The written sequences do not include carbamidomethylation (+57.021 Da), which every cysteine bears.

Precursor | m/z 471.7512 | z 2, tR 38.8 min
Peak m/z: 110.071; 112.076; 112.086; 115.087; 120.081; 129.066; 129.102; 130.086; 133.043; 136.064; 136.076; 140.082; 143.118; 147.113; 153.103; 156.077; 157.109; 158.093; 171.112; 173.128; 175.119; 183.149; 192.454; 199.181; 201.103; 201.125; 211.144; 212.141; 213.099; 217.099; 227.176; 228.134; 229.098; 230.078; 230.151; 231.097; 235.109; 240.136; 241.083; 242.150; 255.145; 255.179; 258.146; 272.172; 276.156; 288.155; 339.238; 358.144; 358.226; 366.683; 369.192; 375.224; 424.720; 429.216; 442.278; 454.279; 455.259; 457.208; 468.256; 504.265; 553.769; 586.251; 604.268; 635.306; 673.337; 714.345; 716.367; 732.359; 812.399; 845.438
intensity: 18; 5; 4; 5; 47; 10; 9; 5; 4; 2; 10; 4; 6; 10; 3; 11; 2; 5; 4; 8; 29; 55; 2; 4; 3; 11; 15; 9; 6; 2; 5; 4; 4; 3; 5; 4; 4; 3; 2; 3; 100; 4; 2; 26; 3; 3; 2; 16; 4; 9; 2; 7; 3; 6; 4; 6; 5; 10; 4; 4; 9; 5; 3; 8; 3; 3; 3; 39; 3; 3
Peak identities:
147.11	y1
276.16	y2
375.22	y3
504.27	y4
635.31	y5
732.36	y6
366.68	y6++
845.44	y7
211.14	b2
129.10	y1-H2O
130.09	y1-NH3
258.15	y2-H2O
714.35	y6-H2O
183.15	a2
358.14	internal-PME
457.21	internal-PMEV
586.25	internal-PMEVE
Proposed peptide: PLPMEVEK
Posterior probability: 0.99
Molecular formula: C42H71N9O13S; Explained intensity: 32%; Bonds covered: 7 of 7; Source protein: Hepatoma-derived growth factor (HDGF, P51858); Taxon: Homo sapiens; Measured neutral mass: 941.488 Da; Order not fixed by the main ion series: none

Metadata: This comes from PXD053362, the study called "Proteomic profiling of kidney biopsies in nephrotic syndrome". Material from Homo sapiens was analysed. Experimental condition: material: laser-microdissected kidney biopsy tissue (FFPE); clinical group: idiopathic nephrotic syndrome. The digesting enzyme was trypsin. The instrument in this experiment was Orbitrap Exploris 480; ions were fragmented by HCD.